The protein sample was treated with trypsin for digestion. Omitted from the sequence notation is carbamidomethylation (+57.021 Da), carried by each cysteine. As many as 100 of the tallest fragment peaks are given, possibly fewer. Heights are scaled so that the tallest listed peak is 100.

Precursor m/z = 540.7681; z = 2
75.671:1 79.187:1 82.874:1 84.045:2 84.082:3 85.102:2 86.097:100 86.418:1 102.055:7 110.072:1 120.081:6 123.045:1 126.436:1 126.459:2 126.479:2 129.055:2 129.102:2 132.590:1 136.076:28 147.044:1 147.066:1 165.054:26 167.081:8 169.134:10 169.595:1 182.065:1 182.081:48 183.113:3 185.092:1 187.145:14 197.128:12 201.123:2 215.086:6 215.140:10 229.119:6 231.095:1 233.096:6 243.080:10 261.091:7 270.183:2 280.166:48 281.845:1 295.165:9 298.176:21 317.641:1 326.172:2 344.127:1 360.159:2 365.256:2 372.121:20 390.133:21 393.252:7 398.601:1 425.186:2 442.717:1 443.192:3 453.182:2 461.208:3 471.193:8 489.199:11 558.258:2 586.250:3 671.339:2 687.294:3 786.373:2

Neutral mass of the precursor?
1079.522 Da, where the mass equals 2 times (m/z − 1.00728).

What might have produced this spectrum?
EMEVPVTIY (prob. 99%)

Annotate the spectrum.
imm E-H2O = 84.045; imm L/I = 86.097; a1 = 102.055; imm Y = 136.076; internal VP-CO = 169.134; y1 = 182.081; internal VT-H2O = 183.113; internal TI-CO = 187.145; internal VP = 197.128; internal VT = 201.123; internal TI = 215.140; internal EV = 229.119; a2 = 233.096; b2-H2O = 243.080; b2 = 261.091; internal PVT-H2O = 280.166; y2 = 295.165; internal PVT = 298.176; internal EVP = 326.172; internal MEV = 360.159; b3-H2O = 372.121; b3 = 390.133; a4 = 461.208; b4-H2O = 471.193; b4 = 489.199; a5 = 558.258; b5 = 586.250; b7 = 786.373